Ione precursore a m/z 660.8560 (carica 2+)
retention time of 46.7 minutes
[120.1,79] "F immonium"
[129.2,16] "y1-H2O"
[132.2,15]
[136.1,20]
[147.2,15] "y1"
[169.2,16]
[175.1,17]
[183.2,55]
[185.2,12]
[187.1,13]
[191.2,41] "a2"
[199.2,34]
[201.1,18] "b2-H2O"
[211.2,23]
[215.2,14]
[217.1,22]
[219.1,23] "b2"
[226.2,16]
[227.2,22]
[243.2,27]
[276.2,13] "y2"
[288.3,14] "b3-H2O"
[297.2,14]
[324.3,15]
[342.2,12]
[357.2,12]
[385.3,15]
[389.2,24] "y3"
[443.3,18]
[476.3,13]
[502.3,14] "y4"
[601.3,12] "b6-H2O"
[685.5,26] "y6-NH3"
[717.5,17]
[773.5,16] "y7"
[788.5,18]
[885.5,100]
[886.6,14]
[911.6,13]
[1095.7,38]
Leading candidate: AFSELAEAILEK
P(correct): 0.99
Modifications: none | Elemental formula: C60H97N13O20 | Calculated mass: 1319.6973 Da | Precursor error: +0.1 ppm | Explained intensity: 34% | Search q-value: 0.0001 | Protein match: Ras-related protein Rab-10 isoform X1 (410241, A0A7M7R7X9) | Observed mass: 1319.697 Da | Order taken from the database: A1-F2, S3-L5, A6-A8

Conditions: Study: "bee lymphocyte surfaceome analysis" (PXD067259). The sample was taken from Apis mellifera. Recorded for this sample: material: hemocytes; extract: cell-surface tryptic shaving peptides. The digestion used trypsin. Acquired on Orbitrap Exploris 240 with HCD. Low-resolution MS/MS; allow 0.5 m/z on fragment masses.